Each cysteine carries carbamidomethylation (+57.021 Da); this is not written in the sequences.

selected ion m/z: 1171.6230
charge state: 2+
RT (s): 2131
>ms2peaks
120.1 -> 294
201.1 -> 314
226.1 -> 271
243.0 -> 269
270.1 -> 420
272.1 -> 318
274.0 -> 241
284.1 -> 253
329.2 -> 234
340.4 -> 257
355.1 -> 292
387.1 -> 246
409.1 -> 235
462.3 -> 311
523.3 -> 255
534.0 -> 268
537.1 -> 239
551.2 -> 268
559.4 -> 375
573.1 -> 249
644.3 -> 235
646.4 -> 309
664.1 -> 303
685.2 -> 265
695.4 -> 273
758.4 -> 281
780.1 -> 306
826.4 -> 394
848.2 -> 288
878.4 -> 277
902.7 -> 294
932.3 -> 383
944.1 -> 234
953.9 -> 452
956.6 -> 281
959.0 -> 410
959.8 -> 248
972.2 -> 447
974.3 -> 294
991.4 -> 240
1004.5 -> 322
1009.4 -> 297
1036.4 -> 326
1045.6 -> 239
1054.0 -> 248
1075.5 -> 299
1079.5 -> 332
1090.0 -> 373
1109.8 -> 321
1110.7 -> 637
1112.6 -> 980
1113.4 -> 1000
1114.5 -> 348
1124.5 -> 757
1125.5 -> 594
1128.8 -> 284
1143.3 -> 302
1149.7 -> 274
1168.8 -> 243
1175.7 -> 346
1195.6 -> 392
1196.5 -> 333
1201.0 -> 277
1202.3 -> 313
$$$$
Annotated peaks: 462.3 = y4, 646.4 = y6, 1124.5 = y10, 1195.6 = y11, 270.1 = b3, 826.4 = b9, 1009.4 = y9-H2O, 355.1 = a4, 120.1 = F immonium, 1125.5 = y10 iso1, 1196.5 = y11 iso1
Plausible peptides:
1. IGVIGGSLEYTGAPYFAAISSIR (0.90)
Mods: none | Mass error: -0.1 ppm | Share of listed intensity explained: 20% | Cleavages seen: 6 of 22 | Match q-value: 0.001 | Source protein: ATP-dependent (S)-NAD(P)H-hydrate dehydratase (Naxd, Q9VVW8) | Location: 37-59 | Measured neutral mass: 2341.231 Da | Residues the ladder does not order: I1-V3, I4-E9, Y10-G12, P14-A17, A18-I19, S20-R23

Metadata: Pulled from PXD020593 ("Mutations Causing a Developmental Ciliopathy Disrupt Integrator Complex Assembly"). Organisms in this study: Drosophila melanogaster and Homo sapiens. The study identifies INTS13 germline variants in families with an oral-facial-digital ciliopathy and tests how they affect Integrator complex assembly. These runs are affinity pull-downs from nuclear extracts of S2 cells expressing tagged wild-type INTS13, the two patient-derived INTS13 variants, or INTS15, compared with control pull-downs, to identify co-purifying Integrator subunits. The sample: strain: S2. Digestion was done with trypsin. Instrument used: Orbitrap Fusion. Fragment m/z values are accurate only to about 0.5.